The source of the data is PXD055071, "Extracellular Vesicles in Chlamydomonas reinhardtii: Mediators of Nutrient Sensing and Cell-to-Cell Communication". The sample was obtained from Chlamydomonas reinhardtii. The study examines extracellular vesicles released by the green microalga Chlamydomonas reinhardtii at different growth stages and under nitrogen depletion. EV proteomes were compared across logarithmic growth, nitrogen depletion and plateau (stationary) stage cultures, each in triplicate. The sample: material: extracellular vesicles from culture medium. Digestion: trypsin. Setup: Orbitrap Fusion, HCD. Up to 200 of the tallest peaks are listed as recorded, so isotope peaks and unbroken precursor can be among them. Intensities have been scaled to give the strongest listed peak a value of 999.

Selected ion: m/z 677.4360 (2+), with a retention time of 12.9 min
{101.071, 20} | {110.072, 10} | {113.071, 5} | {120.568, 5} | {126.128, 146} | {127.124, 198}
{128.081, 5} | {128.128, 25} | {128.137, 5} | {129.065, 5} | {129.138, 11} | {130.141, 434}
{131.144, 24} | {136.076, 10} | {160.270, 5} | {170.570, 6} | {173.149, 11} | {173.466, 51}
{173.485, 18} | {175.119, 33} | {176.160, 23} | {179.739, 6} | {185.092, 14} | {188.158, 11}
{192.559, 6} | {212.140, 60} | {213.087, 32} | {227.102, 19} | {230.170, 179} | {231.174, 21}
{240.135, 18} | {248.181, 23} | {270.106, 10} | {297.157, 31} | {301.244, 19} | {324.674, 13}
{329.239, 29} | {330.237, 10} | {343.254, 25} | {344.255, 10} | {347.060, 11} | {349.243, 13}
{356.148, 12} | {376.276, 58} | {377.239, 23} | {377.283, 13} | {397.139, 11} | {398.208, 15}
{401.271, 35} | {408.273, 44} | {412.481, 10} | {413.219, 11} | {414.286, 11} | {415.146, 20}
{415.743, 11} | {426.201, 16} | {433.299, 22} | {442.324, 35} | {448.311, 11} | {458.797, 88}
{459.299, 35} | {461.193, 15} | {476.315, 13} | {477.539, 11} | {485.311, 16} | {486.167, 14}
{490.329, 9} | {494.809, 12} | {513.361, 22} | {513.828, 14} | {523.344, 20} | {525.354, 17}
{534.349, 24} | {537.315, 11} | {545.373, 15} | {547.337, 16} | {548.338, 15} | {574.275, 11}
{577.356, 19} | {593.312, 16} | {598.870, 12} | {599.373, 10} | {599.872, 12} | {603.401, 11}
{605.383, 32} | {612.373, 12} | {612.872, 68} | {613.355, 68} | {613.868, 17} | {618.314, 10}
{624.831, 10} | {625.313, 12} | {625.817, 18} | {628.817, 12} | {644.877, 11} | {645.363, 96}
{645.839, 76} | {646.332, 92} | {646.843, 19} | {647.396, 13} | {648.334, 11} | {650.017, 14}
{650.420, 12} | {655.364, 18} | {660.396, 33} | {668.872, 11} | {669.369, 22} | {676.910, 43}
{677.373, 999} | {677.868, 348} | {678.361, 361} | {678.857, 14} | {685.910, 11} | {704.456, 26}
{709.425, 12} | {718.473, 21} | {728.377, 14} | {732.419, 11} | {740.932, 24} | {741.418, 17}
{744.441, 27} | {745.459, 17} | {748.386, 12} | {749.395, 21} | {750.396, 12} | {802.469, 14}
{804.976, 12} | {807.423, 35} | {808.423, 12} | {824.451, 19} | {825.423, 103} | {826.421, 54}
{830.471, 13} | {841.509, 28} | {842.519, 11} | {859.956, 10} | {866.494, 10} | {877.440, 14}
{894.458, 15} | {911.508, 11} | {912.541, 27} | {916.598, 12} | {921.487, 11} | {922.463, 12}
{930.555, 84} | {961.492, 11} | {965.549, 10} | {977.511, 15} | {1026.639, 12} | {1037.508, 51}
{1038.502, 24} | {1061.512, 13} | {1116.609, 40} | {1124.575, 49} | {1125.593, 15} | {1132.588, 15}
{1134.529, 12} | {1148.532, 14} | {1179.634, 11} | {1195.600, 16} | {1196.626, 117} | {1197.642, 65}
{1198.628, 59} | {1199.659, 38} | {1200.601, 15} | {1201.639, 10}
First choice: (+229.16)-VLAHTQVK(+229.16) (probable)
Mods: a TMT 6/10/11-plex tag on the N-terminus and a TMT 6/10/11-plex tag on K8
Matched intensity: 22%
Bond coverage: 6 of 7
Precursor neutral mass: 1352.857 Da
Residues whose order the peaks leave open: Q6-V7
Fragment assignments: imm. Q (101.071), imm. H (110.072), reporter ion (126.128), reporter ion (127.124), reporter ion (128.128), reporter ion (128.137), reporter ion (129.138), reporter ion (130.141), reporter ion (131.144), cleaved tag (230.170), cleaved tag isotope (231.174), a(1) (301.244), b(1) (329.239), y(1) (376.276), y(1) isotope (377.283), b(2) (442.324), b(3) (513.361), y(3) (603.401), b(4) (650.420), y(4) (704.456), y(5) (841.509), y(5) isotope (842.519), y(6) (912.541)